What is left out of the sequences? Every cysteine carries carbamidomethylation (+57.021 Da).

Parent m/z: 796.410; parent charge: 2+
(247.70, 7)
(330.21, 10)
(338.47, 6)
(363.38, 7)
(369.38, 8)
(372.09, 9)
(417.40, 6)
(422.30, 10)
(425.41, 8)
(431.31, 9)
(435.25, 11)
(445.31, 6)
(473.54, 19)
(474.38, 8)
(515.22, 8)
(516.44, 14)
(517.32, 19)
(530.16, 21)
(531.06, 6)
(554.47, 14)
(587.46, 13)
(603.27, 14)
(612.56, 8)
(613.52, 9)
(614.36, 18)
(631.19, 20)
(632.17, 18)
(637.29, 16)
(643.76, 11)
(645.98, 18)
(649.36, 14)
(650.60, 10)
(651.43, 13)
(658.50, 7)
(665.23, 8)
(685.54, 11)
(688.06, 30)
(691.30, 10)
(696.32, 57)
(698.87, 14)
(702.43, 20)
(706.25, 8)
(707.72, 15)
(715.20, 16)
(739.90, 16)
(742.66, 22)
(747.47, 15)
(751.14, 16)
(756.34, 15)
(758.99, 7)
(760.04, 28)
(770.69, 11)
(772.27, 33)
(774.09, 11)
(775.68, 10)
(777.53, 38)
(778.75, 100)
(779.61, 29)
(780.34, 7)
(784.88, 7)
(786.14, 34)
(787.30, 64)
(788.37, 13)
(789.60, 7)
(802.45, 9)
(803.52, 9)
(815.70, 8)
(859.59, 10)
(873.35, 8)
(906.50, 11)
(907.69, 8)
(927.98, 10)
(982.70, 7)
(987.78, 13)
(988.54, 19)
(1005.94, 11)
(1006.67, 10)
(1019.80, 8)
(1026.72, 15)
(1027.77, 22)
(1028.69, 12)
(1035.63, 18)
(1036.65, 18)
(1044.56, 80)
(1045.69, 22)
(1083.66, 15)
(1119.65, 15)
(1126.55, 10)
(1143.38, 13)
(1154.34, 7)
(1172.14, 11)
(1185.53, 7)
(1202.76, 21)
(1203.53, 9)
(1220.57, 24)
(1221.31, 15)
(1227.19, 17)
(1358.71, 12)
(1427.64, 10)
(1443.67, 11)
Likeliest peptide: SLTFVGNTGGANTPQK (99%)
Modified residues: none
Molecular formula: C68H110N20O24
Monoisotopic mass: 1590.8002 Da
Matched intensity: 28%
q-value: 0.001
Residues whose order the peaks leave open: S1-L2, F4-V5, G6-N7, A11-N12, P14-K16
Explained peaks:
| m/z | ion |
|---|---|
| 372.09 | y(3)+ |
| 658.50 | y(6)+ |
| 715.20 | y(7)+ |
| 772.27 | y(8)+ |
| 873.35 | y(9)+ |
| 1044.56 | y(11)+ |
| 645.98 | y(13)++ |
| 696.32 | y(14)++ |
| 1119.65 | b(12)+ |
| 1220.57 | b(13)+ |
| 1126.55 | y(12)-NH3+ |
| 431.31 | b(4)-H2O+ |
| 702.43 | b(7)-NH3+ |
| 802.45 | b(8)-H2O+ |
| 988.54 | b(11)-NH3+ |
| 1427.64 | b(15)-H2O+ |
| 691.30 | a(7)+ |
| 587.46 | y(5)+ or b(6)-H2O+ |
| 787.30 | prec-H2O++ |
| 1045.69 | y(11)+ isotope |

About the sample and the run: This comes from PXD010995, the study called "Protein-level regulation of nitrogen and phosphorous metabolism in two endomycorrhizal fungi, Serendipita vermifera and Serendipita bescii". Sample source (organism): Serendipita vermifera MAFF 305830. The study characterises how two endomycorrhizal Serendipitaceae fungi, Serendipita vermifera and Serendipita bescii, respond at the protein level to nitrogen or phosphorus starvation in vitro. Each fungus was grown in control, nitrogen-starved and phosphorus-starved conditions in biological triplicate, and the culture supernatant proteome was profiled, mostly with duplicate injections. Recorded for this sample: method: 2D LC-MS/MS, LTQ Orbitrap. The digesting enzyme was trypsin. Fragment tolerance: 0.5 m/z.